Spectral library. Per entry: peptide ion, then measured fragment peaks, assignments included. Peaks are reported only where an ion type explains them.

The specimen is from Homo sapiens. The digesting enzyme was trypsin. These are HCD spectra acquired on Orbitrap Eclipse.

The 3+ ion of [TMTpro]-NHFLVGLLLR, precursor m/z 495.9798
110.071	68	immonium H
120.081	89	immonium F
158.092	6	y1-NH3
175.119	26	y1
199.180	9	int(LL-CO)
227.175	7	int(LL)
233.164	7	int(FL-CO)
261.159	4	int(FL)
270.149	4	b2-NH3++
270.181	22	int(LVG)
271.176	12	y2-NH3
278.662	28	b2++
284.197	12	int(GLL)
288.203	5	y2
305.214	6	tag ion
352.196	10	b3++
383.265	6	int(LVGL)
384.260	7	y3-NH3
391.262	8	a1
401.286	4	y3
419.258	100	b1
528.321	30	a2
539.290	11	b2-NH3
556.317	61	b2
571.392	33	y5
670.461	44	y6
783.545	41	y7
930.613	11	y8
Match probability: 0.99

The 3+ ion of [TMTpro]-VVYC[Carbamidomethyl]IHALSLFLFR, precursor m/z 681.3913
110.071	100	immonium H
120.081	22	immonium F
136.076	29	immonium Y
175.119	20	y1
181.108	13	int(HA-CO)
209.103	17	int(HA)
233.165	12	int(LF-CO)
261.160	11	int(LF)
304.177	14	y2-H2O
305.161	9	y2-NH3
322.188	12	y2
348.191	11	int(SLF)
376.288	13	a1
404.283	55	b1
503.352	68	b2
666.415	55	b3
678.399	9	y5-NH3
695.427	8	y5
782.456	36	y6
798.452	14	a4
826.445	60	b4
895.539	51	y7
939.532	22	b5
966.577	70	y8
967.580	78	y8 13C
1103.634	41	y9
Match probability: 0.99

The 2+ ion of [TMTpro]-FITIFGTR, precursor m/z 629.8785
120.081	63	immonium F
158.092	27	y1-NH3
175.119	100	y1
259.140	22	y2-NH3
305.215	23	tag ion
316.161	34	y3-NH3
333.188	23	y3
344.197	13	int(TIF-H2O)
362.207	14	int(TIF)
424.288	26	a1
452.283	53	b1
463.230	48	y4-NH3
480.256	41	y4
537.373	10	a2
565.367	48	b2
593.340	24	y5
648.404	43	b3-H2O
666.415	89	b3
694.388	23	y6
751.504	13	a4
761.487	16	b4-H2O
779.498	36	b4
807.471	31	y7
Match probability: 0.99

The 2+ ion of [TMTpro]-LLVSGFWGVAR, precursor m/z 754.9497
112.087	10	immonium R-NH3
120.081	27	immonium F
158.092	23	y1-NH3
159.091	48	immonium W
175.119	100	y1
229.129	16	y2-NH3
246.156	12	y2
292.129	11	int(SGF)
305.214	37	tag ion
390.304	38	a1
391.177	9	int(GFW)
402.246	17	y4
418.299	78	b1
531.383	38	b2
571.299	11	y5-NH3
588.325	10	y5
630.452	18	b3
717.484	11	b4
774.505	23	b5
792.416	13	y7
879.447	17	y8
921.574	17	b6
978.516	18	y9
1091.599	16	y10
Match probability: 0.99

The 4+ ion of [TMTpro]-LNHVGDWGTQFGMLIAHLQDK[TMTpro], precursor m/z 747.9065
110.071	95	immonium H
120.080	15	immonium F
159.091	20	immonium W
209.103	10	int(AH)
223.155	9	int(HL-CO)
251.150	8	int(HL)
302.153	5	int(GML)
305.214	20	tag ion
322.187	9	int(IAH)
326.691	4	b3-NH3++
335.204	45	b3++
336.138	6	int(FGM)
384.738	5	b4++
418.299	22	b1
451.320	38	y1
462.249	4	b6-NH3++
470.762	33	b6++
472.777	8	y5++
494.235	4	int(HLQD)
504.346	11	a2
532.341	100	b2
563.802	6	b7++
566.347	25	y2
592.312	12	b8++
633.830	9	b9-H2O++
641.405	15	a3
642.839	5	b9++
652.373	5	b3-NH3
669.400	39	b3
677.380	11	y3-NH3
694.405	35	y3
697.859	4	b10-H2O++
698.361	7	b10-H2O++ 13C
706.864	10	b10++
707.367	12	b10++ 13C
715.411	4	y10++
768.468	9	b4
780.396	5	b11++
799.905	5	b12-H2O++
800.402	9	b12-NH3++
807.489	28	y4
808.910	27	b12++
874.431	6	b13++
874.931	8	b13++ 13C
940.515	12	b6
944.547	17	y5
1015.585	15	y6
Match probability: 0.99